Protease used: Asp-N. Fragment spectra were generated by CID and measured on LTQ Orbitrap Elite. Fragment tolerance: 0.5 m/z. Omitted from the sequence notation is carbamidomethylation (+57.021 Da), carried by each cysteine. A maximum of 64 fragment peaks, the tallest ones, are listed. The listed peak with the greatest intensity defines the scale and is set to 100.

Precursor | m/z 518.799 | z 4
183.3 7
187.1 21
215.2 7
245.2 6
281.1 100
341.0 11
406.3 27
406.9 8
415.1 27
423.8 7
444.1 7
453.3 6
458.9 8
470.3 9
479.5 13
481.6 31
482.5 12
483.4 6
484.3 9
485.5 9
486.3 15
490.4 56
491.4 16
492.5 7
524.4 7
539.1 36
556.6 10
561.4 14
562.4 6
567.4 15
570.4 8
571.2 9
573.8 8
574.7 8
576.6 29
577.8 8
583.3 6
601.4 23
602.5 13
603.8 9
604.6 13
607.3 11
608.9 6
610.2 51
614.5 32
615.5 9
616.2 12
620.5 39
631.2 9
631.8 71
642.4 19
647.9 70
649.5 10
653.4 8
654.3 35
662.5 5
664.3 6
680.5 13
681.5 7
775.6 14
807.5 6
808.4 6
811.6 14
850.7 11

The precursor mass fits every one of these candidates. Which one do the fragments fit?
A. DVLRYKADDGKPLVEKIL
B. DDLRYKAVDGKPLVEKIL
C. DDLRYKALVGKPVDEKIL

(A)

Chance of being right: 99%
Fragment matches: y2 = 245.2, y5 = 601.4, y7 = 811.6, y7^2 = 406.3, y10^2 = 556.6, y12^2 = 649.5, y16^3 = 620.5, y17^3 = 653.4, b2 = 215.2, b4 = 484.3, b6 = 775.6, b7^2 = 423.8, b8^2 = 481.6, b9^2 = 539.1, b11^2 = 631.8, b15^2 = 850.7, b16^3 = 610.2, b17^3 = 647.9, a2 or y3^2 = 187.1, b10^2 or b15^3 = 567.4